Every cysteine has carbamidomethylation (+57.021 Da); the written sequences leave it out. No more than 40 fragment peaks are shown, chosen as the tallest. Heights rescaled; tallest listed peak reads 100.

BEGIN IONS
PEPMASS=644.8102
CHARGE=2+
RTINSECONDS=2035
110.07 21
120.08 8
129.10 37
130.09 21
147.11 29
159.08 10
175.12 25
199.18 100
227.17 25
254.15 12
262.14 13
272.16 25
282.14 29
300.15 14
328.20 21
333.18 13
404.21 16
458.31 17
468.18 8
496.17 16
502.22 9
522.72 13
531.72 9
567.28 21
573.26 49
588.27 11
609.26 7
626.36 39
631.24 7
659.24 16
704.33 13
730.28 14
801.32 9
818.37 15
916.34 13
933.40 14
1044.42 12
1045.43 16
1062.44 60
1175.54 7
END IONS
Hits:
1) LIEDNHYAADK	99%
Elemental formula: C56H85N15O20
Share of listed intensity explained: 56%
Cleavages seen: 10 of 10
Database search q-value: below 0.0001
Taxon: Mytilus edulis
Residues the ladder does not order: none
Peak labels: a2 = 199.18, y9 = 1062.44, y1-H2O = 129.10, y1 = 147.11, b2 = 227.17, y1-NH3 = 130.09, H immonium = 110.07, y5 = 567.28, int EDNH = 496.17, y4 = 404.21, y7 = 818.37, y8 = 933.40, y9-H2O 2+ = 522.72, y3 = 333.18, y2 = 262.14, y6 = 704.33, y10 2+ = 588.27, y9 2+ = 531.72, y10 = 1175.54

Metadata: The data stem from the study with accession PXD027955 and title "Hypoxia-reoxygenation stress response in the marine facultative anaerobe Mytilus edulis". The sample was prepared from Mytilus edulis. Digested with trypsin. MS/MS acquired on Q Exactive.